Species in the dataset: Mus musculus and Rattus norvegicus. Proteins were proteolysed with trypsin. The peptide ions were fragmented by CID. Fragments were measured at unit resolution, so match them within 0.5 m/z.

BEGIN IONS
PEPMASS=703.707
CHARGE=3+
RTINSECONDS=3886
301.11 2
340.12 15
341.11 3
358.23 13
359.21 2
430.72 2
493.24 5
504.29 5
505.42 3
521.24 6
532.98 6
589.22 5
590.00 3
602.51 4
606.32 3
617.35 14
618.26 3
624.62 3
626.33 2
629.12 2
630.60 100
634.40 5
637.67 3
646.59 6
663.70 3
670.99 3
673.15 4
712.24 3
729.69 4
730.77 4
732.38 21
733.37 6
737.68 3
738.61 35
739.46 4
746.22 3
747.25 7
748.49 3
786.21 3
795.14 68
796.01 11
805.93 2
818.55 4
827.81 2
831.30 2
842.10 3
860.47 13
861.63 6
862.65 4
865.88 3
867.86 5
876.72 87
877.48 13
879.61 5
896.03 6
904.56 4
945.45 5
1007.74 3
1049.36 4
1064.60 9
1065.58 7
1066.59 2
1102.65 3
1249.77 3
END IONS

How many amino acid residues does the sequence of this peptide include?
Its length is 18 residues.

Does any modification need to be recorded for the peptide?
No, none.

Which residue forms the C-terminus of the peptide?
R = arginine.

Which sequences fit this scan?
GYHYIIANLGFKDISLER
P(correct): 99%

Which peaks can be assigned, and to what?
340.12,b3-H2O
358.23,b3
359.21,b3 isotope
504.29,y4
521.24,b4
532.98,y9++
617.35,y5
618.26,y5 isotope
630.60,y16+++
634.40,b5
732.38,y6
733.37,y6 isotope
738.61,y13++
795.14,y14++
818.55,b7
860.47,y7
861.63,y7 isotope
876.72,y15++
1064.60,y9
1065.58,y9 isotope
1102.65,b10
1249.77,b11

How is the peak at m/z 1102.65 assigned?
The peak at m/z 1102.65 is the ion b10, which here means the first 10 residues (GYHYIIANLG), charge 1+.

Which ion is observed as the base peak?
At m/z 630.60: y16+++, corresponding to the last 16 residues (HYIIANLGFKDISLER), charge 3+.

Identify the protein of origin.
Glutamate receptor 4 (Gria4, Q9Z2W8, Mus musculus), residues 234 to 251; it is shared, with other genes numbering 2.